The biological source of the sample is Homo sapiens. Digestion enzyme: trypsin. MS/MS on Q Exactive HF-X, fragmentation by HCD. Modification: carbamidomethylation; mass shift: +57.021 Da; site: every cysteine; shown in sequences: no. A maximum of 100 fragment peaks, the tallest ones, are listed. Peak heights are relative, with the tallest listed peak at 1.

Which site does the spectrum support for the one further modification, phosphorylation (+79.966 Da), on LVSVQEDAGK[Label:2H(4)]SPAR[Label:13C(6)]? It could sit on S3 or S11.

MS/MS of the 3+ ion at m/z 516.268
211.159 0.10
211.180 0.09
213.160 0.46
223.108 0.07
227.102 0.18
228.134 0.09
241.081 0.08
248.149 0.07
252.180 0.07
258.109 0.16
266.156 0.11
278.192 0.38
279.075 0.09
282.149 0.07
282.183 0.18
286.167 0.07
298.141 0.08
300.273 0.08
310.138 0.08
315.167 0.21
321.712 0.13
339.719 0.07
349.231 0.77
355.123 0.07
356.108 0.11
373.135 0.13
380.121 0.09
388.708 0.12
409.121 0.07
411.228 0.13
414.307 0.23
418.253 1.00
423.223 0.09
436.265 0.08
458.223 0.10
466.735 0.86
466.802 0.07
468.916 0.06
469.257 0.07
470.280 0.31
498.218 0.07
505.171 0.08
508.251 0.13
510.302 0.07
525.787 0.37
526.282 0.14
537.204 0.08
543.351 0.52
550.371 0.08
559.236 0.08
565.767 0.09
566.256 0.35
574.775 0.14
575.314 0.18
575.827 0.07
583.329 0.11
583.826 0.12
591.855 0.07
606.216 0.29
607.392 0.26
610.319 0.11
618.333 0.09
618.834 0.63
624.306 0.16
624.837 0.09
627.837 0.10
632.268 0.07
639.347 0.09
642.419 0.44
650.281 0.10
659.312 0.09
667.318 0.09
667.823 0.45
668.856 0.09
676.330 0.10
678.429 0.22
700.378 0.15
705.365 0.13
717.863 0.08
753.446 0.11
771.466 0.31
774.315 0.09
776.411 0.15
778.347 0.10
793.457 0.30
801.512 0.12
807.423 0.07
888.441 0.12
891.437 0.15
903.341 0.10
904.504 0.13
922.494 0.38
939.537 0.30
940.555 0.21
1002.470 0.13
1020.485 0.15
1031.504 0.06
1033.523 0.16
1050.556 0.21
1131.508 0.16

A fit to y11²⁺ at 624.306, y7 at 776.411 and y9 at 1020.485 is obtained with S11 and not with S3. LVSVQEDAGK[Label:2H(4)]S[Phospho]PAR[Label:13C(6)], modified at S11.

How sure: 99%
Identified fragments: 252.180 y2, 349.231 y3, 705.365 y6, 776.411 y7, 388.708 y7²⁺, 891.437 y8, 1020.485 y9, 574.775 y10²⁺, 624.306 y11²⁺, 667.823 y12²⁺, 213.160 b2, 418.253 y4-H3PO4, 498.218 y4-H2O, 550.371 y5-H3PO4, 607.392 y6-H3PO4, 678.429 y7-H3PO4, 339.719 y7-H3PO4²⁺, 793.457 y8-H3PO4, 922.494 y9-H3PO4, 1002.470 y9-H2O, 1050.556 y10-H3PO4, 1131.508 y10-NH3, 525.787 y10-H3PO4²⁺, 565.767 y10-H2O²⁺, 566.256 y10-NH3²⁺, 575.314 y11-H3PO4²⁺, 618.834 y12-H3PO4²⁺, 659.312 y12-NH3²⁺, 282.183 b3-H2O, 510.302 b5-NH3, 639.347 b6-NH3, 228.134 internal VQ, 258.109 internal QE, 315.167 internal SVQ, 355.123 internal QED-H2O, 373.135 internal QED